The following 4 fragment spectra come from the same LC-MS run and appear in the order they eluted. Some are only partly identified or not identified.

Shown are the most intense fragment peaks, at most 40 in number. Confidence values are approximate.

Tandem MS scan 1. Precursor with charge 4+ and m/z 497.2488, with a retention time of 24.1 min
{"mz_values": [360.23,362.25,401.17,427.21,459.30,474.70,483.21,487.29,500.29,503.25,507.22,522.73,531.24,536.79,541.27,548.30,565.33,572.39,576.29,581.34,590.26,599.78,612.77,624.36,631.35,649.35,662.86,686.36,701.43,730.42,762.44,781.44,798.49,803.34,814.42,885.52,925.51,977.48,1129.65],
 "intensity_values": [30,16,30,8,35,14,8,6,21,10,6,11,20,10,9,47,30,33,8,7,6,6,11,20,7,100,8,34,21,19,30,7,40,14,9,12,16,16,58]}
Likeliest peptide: M(+15.99)KEGQND(-18.01)IFYITGESKK (confidence 0.75) / M(+15.99)KE(-18.01)GQNDIFYITGESKK (confidence 0.10)
The site of the modification is ambiguous.
Assignments (first sequence):
  362.25 y3
  401.17 b7++
  522.73 b9-NH3++
  531.24 b9++
  536.79 y9++
  548.30 y5
  590.26 b5
  612.77 b10++
  631.35 y6-H2O
  649.35 y6
  762.44 y7
  925.51 y8

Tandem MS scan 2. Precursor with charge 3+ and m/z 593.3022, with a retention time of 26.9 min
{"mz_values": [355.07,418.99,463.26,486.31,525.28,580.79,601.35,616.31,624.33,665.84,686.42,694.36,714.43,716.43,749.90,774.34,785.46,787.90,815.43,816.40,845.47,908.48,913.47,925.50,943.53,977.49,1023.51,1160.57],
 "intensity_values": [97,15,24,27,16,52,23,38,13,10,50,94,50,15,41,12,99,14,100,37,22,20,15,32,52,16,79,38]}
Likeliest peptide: FGSVGVAHN(+0.98)GNLVNYTK (confidence 0.98)
Assignments:
  525.28 y4
  580.79 y10++
  616.31 y11++
  624.33 y5
  665.84 y12++
  694.36 y13++
  816.40 b16++
  908.48 y8
  1023.51 y9
  1160.57 y10

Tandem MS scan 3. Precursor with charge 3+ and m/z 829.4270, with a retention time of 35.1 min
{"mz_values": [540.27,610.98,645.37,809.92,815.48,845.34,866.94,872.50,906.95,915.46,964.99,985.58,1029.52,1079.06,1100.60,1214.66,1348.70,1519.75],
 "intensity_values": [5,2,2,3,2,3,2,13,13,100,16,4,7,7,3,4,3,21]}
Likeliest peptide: ETVVEVPNVSW(+31.99)NDIGGLENVKR (confidence 0.85)
Assignments:
  540.27 b5-H2O
  645.37 y5
  809.92 y14++
  815.48 y7
  866.94 y15++
  872.50 y8
  906.95 y16-NH3++
  915.46 y16++
  964.99 y17++
  985.58 y9
  1029.52 y18++
  1079.06 y19++
  1100.60 y10
  1214.66 y11
  1519.75 y13

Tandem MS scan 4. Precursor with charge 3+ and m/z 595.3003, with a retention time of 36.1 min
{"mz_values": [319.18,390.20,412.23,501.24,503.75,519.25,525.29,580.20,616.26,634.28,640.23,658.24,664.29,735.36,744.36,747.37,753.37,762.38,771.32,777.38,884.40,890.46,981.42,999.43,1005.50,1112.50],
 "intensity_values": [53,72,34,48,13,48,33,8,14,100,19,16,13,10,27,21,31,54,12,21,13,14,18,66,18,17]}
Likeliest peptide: FLPDKAIDLIDEAGSR with an aluminium ion in place of three protons (+23.958 Da) (unlocalised) (confidence 0.90)
Assignments:
  390.20 y4
  501.24 y5-H2O
  519.25 y5
  640.23 y6-H2O
  658.24 y6
  753.37 b14-NH3++
  762.38 y14++
  771.32 y7
  884.40 y8
  981.42 y9-H2O
  999.43 y9
  1112.50 y10

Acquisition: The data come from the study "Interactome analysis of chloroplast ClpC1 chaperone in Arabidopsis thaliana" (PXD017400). Source species: Arabidopsis thaliana. Conditions of this sample: material: rosette leaf, StrepTactin affinity eluate. Proteins were proteolysed with trypsin. Acquisition was done on Q Exactive.